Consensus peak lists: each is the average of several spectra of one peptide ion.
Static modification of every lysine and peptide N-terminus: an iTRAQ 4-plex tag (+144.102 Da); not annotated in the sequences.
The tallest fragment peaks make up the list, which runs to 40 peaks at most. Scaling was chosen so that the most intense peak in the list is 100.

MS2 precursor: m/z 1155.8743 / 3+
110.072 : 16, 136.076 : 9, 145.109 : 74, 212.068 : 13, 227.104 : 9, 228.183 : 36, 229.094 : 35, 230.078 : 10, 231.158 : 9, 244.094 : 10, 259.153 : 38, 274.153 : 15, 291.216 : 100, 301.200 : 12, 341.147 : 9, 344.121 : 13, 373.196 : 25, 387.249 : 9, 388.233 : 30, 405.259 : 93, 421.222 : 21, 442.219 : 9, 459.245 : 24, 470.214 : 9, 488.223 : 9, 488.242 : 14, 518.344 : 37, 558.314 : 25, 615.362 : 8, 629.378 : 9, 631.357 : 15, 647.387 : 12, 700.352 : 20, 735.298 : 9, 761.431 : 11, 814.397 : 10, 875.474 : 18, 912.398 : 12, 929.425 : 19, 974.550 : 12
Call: NNNVNNDMNNDINKDMNNDVNNEINK (prob. 90%)
Mods: only the fixed ones; Formula: C129[13C]9H225N44[15N]3O53S2; Calculated monoisotopic mass: 3464.6010 Da
Fragment assignments: 145.11: cleaved tag | 229.09: internal NN | 230.08: internal ND | 231.16: a1 | 244.09: internal NE | 259.15: b1 | 291.22: y1 | 344.12: internal NND | 373.20: b2 | 387.25: y2-H2O | 388.23: y2-NH3 | 405.26: y2 | 459.25: a3 | 470.21: b3-NH3 | 518.34: y3 | 615.36: internal DINK | 629.38: y4-H2O | 647.39: y4 | 700.35: b5 | 761.43: y5 | 814.40: b6 | 875.47: y6 | 912.40: b7-NH3 | 929.43: b7 | 974.55: y7

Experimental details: The sample was prepared from Plasmodium falciparum. These are HCD spectra.